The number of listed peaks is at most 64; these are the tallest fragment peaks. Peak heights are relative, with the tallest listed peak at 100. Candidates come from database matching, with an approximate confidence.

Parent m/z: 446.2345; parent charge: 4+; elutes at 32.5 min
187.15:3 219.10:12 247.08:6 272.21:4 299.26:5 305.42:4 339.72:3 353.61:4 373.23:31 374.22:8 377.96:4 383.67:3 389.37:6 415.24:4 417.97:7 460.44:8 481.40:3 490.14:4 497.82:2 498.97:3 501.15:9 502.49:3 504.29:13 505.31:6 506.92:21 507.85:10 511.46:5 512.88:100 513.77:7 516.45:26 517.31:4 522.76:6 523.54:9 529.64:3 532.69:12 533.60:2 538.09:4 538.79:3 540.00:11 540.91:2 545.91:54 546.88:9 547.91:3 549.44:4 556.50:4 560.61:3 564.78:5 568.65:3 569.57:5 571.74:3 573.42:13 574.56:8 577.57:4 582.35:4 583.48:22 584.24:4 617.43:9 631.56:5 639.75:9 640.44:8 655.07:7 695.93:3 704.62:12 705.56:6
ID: FVKVYNYNHLMPTR, 99%
Theoretical neutral mass: 1780.9083 Da
Error: +0.3 ppm
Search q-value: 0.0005
From protein: Large ribosomal subunit protein eL27 (RPL27, P61353)
Protein's organism: Homo sapiens
Peptide ends: one end was not made by the enzyme
Stretches of unproven order: V4-Y5, Y7-H9, P12-R14
Labelled peaks:
y12+++ 512.88
y13+++ 545.91
y3+ 373.23
y8++ 516.45
b9++ 583.48
y9++ 573.42
y4+ 504.29
a2+ 219.10
y11++ 704.62
y5+ 617.43
b10++ 639.75
y3+ isotope 374.22
b2+ 247.08
y4+ isotope 505.31

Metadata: Source species: Homo sapiens. Digestion was done with trypsin. Acquisition details: instrument LTQ Orbitrap Velos, fragmentation CID. The fragment scans are low resolution (about ±0.5 m/z).